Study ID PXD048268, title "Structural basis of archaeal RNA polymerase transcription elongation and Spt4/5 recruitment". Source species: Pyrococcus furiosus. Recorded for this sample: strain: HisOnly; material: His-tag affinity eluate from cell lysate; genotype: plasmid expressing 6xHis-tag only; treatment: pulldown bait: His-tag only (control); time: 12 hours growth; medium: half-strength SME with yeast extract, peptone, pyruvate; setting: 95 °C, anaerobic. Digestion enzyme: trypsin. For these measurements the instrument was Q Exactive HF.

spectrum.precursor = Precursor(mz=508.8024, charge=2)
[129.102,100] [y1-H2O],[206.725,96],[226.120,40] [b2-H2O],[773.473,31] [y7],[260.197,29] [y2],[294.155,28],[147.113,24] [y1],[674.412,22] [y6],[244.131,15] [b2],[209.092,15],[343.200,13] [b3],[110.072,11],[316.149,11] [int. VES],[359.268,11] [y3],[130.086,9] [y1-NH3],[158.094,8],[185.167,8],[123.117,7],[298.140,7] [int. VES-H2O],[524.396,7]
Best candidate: DKVESVVLK (confidence 99%)
Molecular formula: C45H81N11O15; Intensity explained: 64%; Cleavages seen: 5 of 8; Measured neutral mass: 1015.590 Da